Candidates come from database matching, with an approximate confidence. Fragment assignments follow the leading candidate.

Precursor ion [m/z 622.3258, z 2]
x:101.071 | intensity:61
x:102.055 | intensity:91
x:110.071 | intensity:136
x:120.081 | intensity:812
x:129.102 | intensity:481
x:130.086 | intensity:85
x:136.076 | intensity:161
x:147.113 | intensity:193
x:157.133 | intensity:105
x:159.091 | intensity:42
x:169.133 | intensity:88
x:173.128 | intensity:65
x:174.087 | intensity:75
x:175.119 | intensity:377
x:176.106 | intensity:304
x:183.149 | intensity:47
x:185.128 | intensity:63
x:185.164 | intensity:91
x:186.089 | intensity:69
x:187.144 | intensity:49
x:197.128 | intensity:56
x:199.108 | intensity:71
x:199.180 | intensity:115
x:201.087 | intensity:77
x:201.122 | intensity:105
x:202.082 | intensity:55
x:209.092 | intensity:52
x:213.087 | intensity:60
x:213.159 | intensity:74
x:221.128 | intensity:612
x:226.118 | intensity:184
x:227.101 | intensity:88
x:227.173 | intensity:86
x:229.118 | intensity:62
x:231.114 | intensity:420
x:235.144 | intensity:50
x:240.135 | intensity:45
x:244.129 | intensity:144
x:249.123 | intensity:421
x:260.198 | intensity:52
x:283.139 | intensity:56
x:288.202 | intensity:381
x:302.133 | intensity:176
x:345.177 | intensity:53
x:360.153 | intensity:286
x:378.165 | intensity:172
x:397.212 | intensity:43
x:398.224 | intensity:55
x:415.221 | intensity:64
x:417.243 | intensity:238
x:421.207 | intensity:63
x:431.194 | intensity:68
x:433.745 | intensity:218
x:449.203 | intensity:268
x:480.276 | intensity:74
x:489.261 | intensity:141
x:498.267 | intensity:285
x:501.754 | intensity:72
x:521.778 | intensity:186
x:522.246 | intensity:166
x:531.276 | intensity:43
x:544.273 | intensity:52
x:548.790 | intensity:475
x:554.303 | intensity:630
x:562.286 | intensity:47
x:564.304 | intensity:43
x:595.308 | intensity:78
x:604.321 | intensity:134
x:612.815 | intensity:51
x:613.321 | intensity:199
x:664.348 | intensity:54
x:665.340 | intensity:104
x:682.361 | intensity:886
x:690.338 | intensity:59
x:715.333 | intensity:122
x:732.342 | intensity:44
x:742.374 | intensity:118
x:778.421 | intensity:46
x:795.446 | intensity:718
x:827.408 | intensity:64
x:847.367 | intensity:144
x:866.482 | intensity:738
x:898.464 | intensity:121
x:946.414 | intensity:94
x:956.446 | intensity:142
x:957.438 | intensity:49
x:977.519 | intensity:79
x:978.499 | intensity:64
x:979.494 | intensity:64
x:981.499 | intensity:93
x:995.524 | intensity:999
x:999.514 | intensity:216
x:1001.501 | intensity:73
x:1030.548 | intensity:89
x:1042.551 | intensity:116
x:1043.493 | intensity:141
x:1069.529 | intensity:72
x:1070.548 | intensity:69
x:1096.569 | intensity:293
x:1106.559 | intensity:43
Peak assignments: 995.524 [y8]; 682.361 [y5]; 120.081 [Imm-F]; 866.482 [y7]; 795.446 [y6]; 554.303 [y4]; 221.128 [a2]; 548.790 [y9(2+)]; 249.123 [b2]; 231.114 [b2-18]; 288.202 [y2]; 175.119 [y1]; 1096.569 [y9]; 360.153 [b3-18]; 498.267 [y8(2+)]; 449.203 [b4]; 417.243 [y3]; 433.745 [y7(2+)]; 613.321 [precursor-18(2+)]; 302.133 [internal TEA]; 378.165 [b3]; 956.446 [b8]; 489.261 [y8-18(2+)]; 110.071 [Imm-H]; 157.133 [internal AL-28]; 665.340 [y5-17]; 102.055 [Imm-E]; 977.519 [y8-18]; 201.087 [internal EA]; 1069.529 [b9]; 431.194 [b4-18]; 415.221 [internal TEAL]; 979.494 [y8-17+i]; 827.408 [b7]; 978.499 [y8-17]; 421.207 [a4]; 185.128 [internal AL]; 101.071 [Imm-Q]; 690.338 [b6]; 398.224 [y6(2+)]; 664.348 [y5-18]; 544.273 [b5-18]; 562.286 [b5]; 778.421 [y6-17]
Suggested sequence: FTEALQHELR
How sure: 0.99
PTMs: none; Mass error: +1.1 ppm; Intensity explained: 67%; Backbone bonds with an ion: 9 of 9; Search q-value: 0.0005; Precursor neutral mass: 1242.637 Da; Peptide ends: one end was not made by the enzyme; Residues the ladder does not order: none

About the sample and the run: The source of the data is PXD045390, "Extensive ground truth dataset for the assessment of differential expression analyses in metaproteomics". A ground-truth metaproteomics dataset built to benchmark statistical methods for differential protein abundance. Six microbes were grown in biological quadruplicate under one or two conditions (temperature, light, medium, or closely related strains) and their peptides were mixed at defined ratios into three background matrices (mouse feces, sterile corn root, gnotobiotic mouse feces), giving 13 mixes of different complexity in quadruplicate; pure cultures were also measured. The proteins had been digested by trypsin. The measurements used Orbitrap Exploris 480 as the mass spectrometer and HCD for fragmentation.